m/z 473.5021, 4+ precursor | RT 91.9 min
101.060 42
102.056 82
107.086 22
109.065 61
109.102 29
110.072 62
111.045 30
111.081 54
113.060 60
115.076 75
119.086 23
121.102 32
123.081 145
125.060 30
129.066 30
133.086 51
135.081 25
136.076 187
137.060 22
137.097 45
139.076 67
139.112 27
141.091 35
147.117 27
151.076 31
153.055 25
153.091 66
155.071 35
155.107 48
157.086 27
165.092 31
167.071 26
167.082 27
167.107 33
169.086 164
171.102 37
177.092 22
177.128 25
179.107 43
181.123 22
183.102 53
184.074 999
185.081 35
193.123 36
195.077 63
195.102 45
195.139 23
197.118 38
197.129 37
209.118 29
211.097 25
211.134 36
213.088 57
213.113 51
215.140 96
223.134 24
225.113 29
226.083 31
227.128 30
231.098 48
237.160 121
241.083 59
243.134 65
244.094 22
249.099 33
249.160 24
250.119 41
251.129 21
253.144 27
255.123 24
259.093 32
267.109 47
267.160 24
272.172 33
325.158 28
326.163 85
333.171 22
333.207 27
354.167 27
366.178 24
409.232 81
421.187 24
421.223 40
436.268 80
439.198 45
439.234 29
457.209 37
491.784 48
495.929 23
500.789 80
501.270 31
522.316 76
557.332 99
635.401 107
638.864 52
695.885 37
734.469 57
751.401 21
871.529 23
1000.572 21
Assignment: EELENYIEHVLLHRP (confidence 0.99)
Modifications: none
Chemical formula: C85H131N23O26
Theoretical neutral mass: 1889.9636 Da
Matched intensity: 24%
Bond coverage: 11 of 14
Neutral mass: 1889.979 Da
Residues the ladder does not order: L3-E4, R14-P15
Fragment annotation:
mz,ion
102.056,a1
110.072,imm. H
136.076,imm. Y
231.098,a2
241.083,b2-H2O
259.093,b2
272.172,y2
354.167,b3-H2O
366.178,EHV internal
409.232,y3
436.268,y7^2
491.784,y8-H2O^2
500.789,y8^2
522.316,y4
557.332,y9^2
635.401,y5
638.864,y10^2
695.885,y11^2
734.469,y6
751.401,y12-H2O^2
871.529,y7
1000.572,y8

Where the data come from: Origin (species): Mus musculus. Heat-stabilized tissue extracted with 0.5% acetic acid or 6 M urea, 10 kDa MWCO filtration, C8 StageTips, no reduction/alkylation; nano-LC C18 160 min gradient on Q Exactive/QE HF, top6 HCD DDA. Sample conditions: material: brain; strain: C57BL/KS; genotype: Lepr db/+; health: lean control; time: age 15 weeks. The peptides went into the measurement without being digested by a protease. These are HCD spectra.